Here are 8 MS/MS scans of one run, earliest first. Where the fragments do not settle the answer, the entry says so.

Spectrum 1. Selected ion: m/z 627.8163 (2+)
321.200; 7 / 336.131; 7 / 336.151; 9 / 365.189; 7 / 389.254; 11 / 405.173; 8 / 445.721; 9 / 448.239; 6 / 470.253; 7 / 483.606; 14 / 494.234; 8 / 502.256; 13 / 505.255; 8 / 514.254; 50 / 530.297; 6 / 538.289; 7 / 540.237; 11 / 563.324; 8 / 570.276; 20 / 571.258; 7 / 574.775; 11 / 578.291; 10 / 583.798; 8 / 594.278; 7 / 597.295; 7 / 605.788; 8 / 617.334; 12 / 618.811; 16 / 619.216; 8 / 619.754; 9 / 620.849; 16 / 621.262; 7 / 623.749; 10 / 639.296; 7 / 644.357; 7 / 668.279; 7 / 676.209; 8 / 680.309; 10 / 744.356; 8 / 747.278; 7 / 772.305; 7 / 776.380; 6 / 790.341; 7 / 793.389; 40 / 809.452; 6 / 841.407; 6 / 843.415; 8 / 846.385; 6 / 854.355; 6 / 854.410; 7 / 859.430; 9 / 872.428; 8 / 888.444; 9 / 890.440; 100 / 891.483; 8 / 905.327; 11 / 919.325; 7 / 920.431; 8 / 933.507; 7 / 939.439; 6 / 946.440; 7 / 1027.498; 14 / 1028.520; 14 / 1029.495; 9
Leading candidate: VQHPLSEETSK
Confidence: high, 99%
Elemental formula: C53H87N15O20
Precursor mass error: -5.7 ppm
Matched intensity: 40%
Bond coverage: 6 of 10
Source protein: Fibrous sheath CABYR-binding protein (Fscb, A1EGX6)
Location: 385-395
Organism: Mus musculus
Ion assignments:
  365.189 b3
  445.721 y8++
  505.255 y9-H2O++
  514.254 y9++
  578.291 y10++
  618.811 prec-H2O++
  644.357 b6-H2O
  680.309 y6
  793.389 y7
  872.428 y8-H2O
  890.440 y8
  920.431 b8
  1027.498 y9

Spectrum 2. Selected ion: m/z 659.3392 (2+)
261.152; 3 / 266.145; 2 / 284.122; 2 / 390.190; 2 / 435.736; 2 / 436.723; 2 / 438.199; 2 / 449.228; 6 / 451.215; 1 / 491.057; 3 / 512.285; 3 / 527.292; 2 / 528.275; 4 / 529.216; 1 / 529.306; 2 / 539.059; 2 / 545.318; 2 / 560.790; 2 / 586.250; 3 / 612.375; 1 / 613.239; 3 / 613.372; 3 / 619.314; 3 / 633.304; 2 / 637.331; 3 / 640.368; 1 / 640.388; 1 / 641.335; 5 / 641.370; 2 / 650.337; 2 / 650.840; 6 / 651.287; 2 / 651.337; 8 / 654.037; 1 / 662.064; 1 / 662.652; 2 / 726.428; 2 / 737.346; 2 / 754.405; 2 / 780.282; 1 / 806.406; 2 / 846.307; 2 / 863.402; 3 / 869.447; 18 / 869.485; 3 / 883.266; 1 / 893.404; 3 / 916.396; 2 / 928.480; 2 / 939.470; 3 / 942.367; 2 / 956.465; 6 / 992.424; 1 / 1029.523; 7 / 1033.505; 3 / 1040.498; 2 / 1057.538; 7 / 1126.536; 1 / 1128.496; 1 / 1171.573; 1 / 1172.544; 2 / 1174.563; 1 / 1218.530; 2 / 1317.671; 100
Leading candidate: RQELINDSTNK
Confidence: high, 99%
Elemental formula: C53H92N18O21
Precursor mass error: -3.5 ppm
Matched intensity: 29%
Bond coverage: 8 of 10
Source protein: Protein disulfide-isomerase-like protein of the testis (Pdilt, Q9DAN1)
Location: 230-240
Organism: Mus musculus
Ion assignments:
  261.152 y2
  449.228 y4
  527.292 b4
  612.375 a5
  640.368 b5
  650.337 prec-H2O++
  650.840 prec-NH3++
  651.337 prec-NH3++ 13C
  754.405 b6
  869.447 b7
  928.480 a8
  939.470 b8-NH3
  956.465 b8
  1029.523 a9
  1033.505 y9
  1040.498 b9-NH3
  1057.538 b9
  1171.573 b10

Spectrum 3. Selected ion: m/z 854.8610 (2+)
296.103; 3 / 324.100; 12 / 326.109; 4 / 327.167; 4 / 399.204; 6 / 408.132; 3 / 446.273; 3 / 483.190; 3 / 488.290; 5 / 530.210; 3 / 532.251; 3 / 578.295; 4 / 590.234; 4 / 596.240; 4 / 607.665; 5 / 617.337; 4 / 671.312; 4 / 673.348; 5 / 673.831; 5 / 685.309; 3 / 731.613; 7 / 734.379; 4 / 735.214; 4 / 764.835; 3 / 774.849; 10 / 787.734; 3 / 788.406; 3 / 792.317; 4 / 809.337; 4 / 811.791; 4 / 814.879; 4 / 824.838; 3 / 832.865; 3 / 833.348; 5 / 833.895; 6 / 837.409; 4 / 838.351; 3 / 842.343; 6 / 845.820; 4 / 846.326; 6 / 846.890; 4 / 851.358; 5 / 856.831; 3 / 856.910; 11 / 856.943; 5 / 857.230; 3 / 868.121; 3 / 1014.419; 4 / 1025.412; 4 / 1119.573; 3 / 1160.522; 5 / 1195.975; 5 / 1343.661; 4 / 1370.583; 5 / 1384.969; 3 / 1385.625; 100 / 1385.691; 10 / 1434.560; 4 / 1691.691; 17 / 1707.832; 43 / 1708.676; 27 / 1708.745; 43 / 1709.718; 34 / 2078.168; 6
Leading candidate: C[Carbamidomethyl]YPQENEDGQNVQK
Confidence: fairly high, 90%
Elemental formula: C69H105N21O28S
Precursor mass error: -4.9 ppm
Matched intensity: 26%
Bond coverage: 5 of 13
Source protein: RING finger protein 17 (Rnf17, Q99MV7)
Location: 308-321
Organism: Mus musculus
Ion assignments:
  296.103 a2
  324.100 b2
  488.290 y4
  774.849 y13++
  1160.522 y10
  1385.625 y12
  1434.560 b12

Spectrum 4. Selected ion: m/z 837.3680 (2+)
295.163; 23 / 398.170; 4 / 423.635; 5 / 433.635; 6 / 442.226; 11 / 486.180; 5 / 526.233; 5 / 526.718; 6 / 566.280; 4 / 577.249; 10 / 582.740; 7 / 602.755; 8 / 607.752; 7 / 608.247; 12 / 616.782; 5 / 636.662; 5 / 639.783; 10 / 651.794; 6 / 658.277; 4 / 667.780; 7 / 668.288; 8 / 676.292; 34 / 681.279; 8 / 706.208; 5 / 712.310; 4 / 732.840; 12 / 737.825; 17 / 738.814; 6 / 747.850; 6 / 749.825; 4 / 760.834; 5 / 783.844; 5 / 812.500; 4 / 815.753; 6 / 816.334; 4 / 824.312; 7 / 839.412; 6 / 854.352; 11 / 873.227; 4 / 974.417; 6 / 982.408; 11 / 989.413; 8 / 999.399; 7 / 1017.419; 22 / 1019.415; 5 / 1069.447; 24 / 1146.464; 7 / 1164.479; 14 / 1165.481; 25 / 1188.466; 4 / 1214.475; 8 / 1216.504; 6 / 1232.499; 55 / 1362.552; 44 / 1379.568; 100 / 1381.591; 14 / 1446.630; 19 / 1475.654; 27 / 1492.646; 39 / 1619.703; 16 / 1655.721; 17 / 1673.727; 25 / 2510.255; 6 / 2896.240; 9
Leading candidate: FFENLNPMGNSM[Oxidation]EK
Confidence: low, 50%
Competing matches: FFENLNPM[Oxidation]GNSMEK - very low, 10%
These differ only in where the modification sits.
Ion assignments, taking the likeliest candidate:
  616.782 y11-H2O++
  681.279 y6
  1362.552 y12-NH3
  1379.568 y12
  1673.727 prec

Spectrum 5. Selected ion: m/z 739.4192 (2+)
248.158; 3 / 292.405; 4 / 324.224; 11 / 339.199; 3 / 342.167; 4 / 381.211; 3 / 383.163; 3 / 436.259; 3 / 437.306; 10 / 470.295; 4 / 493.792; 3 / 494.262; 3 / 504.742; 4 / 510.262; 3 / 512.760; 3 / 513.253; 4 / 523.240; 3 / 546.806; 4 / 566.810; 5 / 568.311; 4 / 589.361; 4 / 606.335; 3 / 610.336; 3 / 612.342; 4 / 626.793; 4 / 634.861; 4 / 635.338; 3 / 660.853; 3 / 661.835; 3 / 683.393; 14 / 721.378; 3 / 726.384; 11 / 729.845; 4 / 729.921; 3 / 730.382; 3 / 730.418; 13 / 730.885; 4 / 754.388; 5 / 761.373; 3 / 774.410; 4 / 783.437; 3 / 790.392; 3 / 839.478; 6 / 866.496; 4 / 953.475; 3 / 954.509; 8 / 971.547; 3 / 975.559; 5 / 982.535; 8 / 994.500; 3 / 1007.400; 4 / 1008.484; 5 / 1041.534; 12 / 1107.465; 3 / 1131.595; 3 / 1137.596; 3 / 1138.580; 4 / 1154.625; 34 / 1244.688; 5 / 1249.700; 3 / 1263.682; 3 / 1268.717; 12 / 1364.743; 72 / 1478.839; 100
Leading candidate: IPLLSDLNHQISK
Confidence: high, 99%
Elemental formula: C66H112N18O20
Precursor mass error: -4.2 ppm
Matched intensity: 41%
Bond coverage: 9 of 12
Source protein: Peroxiredoxin-4 (Prdx4, O08807)
Location: 177-189
Organism: Mus musculus
Ion assignments:
  324.224 b3
  437.306 b4
  512.760 y9-NH3++
  612.342 y5
  726.384 y6
  730.418 prec-H2O++
  839.478 y7
  866.496 b8
  954.509 y8
  1041.534 y9
  1131.595 b10
  1137.596 y10-NH3
  1154.625 y10
  1244.688 b11
  1249.700 y11-H2O
  1364.743 y12

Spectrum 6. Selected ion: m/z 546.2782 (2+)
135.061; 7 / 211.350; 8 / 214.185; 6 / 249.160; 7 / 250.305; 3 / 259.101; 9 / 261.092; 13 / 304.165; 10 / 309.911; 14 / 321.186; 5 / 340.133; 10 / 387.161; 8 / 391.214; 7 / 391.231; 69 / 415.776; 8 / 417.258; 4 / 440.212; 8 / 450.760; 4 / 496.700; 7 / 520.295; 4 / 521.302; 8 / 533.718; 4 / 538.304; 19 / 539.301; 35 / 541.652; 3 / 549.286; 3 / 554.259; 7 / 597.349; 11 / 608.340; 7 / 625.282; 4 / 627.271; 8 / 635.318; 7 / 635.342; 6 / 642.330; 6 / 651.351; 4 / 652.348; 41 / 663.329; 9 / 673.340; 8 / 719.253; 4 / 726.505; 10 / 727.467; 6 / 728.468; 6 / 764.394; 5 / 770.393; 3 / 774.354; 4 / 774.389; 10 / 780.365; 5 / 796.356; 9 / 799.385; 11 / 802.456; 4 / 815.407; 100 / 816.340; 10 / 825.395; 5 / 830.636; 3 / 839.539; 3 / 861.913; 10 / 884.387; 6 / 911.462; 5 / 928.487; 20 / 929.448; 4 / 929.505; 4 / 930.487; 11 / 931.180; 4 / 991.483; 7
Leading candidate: YIYNFPFK
Confidence: high, 99%
Elemental formula: C57H74N10O12
Precursor mass error: -6.3 ppm
Matched intensity: 43%
Bond coverage: 5 of 7
Source protein: Ecto-ADP-ribosyltransferase 3 (Art3, Q8R2G4)
Location: 129-136
Organism: Mus musculus
Ion assignments:
  249.160 a2
  391.231 y3
  440.212 b3
  538.304 y4
  554.259 b4
  635.318 y5-NH3
  652.348 y5
  780.365 b6-H2O
  815.407 y6
  911.462 y7-NH3
  928.487 y7

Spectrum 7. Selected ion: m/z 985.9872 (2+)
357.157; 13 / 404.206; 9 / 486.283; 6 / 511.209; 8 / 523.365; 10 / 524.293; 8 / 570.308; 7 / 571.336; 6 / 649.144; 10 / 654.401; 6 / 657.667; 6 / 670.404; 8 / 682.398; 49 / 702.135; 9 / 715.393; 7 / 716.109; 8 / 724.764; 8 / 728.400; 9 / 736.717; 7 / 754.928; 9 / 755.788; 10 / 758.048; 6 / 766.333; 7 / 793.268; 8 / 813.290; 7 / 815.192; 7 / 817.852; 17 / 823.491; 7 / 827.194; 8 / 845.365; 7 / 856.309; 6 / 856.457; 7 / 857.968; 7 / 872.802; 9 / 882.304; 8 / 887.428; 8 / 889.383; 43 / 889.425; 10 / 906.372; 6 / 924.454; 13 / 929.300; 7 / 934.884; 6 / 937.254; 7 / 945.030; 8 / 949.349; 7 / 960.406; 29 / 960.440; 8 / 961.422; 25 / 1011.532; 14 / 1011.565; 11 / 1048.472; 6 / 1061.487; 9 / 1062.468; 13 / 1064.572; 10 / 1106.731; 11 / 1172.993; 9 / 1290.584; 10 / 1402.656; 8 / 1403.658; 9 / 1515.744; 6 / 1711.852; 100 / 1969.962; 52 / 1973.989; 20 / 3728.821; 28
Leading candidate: VC[Carbamidomethyl]PVLIDLTAPDSNDDVK
Confidence: fairly high, 90%
Elemental formula: C84H139N21O31S
Precursor mass error: -3.5 ppm
Matched intensity: 34%
Bond coverage: 8 of 17
Source protein: Serine/threonine-protein phosphatase 4 regulatory subunit 1 (Ppp4r1, Q8K2V1)
Location: 173-190
Organism: Mus musculus
Ion assignments:
  357.157 b3
  654.401 a6
  682.398 b6
  856.457 y16++
  889.383 y8
  960.440 y9
  1011.565 b9
  1061.487 y10
  1064.572 b10-H2O
  1402.656 y13
  1403.658 y13 13C
  1515.744 y14
  1711.852 y16

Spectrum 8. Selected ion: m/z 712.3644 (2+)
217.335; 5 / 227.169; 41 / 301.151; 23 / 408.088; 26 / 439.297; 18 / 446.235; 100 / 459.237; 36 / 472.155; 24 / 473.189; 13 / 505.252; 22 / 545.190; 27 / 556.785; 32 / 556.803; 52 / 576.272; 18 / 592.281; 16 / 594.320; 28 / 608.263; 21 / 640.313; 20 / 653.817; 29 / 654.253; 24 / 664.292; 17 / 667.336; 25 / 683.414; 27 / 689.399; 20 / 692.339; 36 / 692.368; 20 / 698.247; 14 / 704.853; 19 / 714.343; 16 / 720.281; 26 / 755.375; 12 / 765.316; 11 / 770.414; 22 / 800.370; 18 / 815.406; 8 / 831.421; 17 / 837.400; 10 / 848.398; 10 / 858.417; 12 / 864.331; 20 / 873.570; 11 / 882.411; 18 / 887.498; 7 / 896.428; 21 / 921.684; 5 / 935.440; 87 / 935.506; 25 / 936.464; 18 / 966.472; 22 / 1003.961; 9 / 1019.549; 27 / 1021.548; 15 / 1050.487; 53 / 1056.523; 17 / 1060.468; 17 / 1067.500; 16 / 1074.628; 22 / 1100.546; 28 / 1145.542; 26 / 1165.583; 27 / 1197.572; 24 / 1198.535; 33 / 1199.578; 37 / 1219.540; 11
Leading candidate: LLFDQDVFPSSR
Confidence: high, 99%
Elemental formula: C65H98N16O20
Precursor mass error: -0.1 ppm
Matched intensity: 24%
Bond coverage: 6 of 11
Source protein: Isoform 2 of Butyrophilin-like protein 10 (Btnl10, Q9JK39-2)
Location: 326-337
Organism: Mus musculus
Ion assignments:
  446.235 y4
  576.272 y5-NH3
  692.368 y6
  714.343 b6-H2O
  831.421 b7
  935.440 y8
  1050.487 y9
  1145.542 b10-NH3
  1197.572 y10

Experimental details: Organism(s): Mus musculus. The sample: material: sperm; genotype: Lrrc23 knockout; extract: urea lysate, trypsin digest. Digestion enzyme: trypsin. MS instrument: timsTOF Pro.